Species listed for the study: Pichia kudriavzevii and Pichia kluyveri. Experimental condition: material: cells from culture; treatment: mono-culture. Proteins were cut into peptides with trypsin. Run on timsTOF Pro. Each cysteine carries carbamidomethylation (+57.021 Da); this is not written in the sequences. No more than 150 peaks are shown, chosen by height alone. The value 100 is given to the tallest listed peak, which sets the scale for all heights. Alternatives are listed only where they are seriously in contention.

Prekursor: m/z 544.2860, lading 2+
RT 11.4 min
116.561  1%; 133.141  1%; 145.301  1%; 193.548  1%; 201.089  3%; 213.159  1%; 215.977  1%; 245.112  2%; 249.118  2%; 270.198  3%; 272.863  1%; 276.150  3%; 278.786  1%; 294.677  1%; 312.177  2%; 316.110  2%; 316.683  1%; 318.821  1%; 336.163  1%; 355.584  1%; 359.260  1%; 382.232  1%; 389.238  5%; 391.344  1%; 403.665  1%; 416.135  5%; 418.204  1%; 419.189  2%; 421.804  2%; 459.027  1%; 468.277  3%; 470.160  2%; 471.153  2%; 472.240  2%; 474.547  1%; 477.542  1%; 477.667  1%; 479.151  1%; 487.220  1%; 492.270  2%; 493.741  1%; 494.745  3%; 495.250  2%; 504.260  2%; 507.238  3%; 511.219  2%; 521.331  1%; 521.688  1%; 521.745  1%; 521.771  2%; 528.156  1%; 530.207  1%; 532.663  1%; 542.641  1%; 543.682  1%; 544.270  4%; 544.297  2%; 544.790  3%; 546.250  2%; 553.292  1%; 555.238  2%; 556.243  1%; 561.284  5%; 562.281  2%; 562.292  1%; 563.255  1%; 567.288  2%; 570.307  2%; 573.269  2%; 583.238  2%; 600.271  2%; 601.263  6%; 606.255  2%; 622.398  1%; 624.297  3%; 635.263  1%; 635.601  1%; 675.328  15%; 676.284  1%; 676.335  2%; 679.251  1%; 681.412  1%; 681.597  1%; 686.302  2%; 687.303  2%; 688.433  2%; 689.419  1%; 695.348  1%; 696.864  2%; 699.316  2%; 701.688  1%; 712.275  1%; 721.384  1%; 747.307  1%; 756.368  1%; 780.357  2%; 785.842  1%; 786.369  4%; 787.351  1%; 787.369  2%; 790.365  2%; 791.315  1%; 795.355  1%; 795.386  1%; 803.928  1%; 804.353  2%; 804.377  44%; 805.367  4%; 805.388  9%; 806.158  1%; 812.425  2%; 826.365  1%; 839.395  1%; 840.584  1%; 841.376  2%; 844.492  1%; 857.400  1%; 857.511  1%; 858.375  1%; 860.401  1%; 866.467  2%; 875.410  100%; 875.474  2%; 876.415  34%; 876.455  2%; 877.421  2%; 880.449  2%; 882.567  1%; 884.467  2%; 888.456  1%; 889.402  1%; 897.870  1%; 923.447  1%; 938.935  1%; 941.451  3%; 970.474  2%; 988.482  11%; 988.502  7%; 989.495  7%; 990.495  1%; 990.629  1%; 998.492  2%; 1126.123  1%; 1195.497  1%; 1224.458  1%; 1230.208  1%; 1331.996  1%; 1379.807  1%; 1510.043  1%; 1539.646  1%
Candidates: {"VLAENGDIEK": "firm, 99%"}
Formula: C46H78N12O18; Calculated monoisotopic mass: 1086.5557 Da; Precursor mass error: +1.6 ppm; Intensity explained: 61%; Bonds covered: 9 of 9; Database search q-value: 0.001; Source protein: Peptidase A1 domain-containing protein (DAPK24_013070, A0AAV5R0D7); Position in protein: 440-449; Organism: Pichia kluyveri; Precursor neutral mass: 1086.557 Da; Peptide ends: one end was not made by the enzyme
Annotation: 276.15 (y(2)) | 389.24 (y(3)) | 504.26 (y(4)) | 561.28 (y(5)) | 675.33 (y(6)) | 804.38 (y(7)) | 875.41 (y(8)) | 988.50 (y(9)) | 494.75 (y(9)(2+)) | 213.16 (b(2)) | 699.32 (b(7)) | 812.43 (b(8)) | 941.45 (b(9)) | 786.37 (y(7)-H2O) | 787.35 (y(7)-NH3) | 857.40 (y(8)-H2O) | 858.38 (y(8)-NH3) | 970.47 (y(9)-H2O) | 567.29 (b(6)-NH3) | 795.39 (b(8)-NH3) | 923.45 (b(9)-H2O) | 495.25 (y(9)(2+) 13C) | 562.29 (y(5) 13C) | 676.34 (y(6) 13C) | 787.37 (y(7)-H2O 13C) | 805.39 (y(7) 13C) | 876.42 (y(8) 13C) | 877.42 (y(8) 13C2)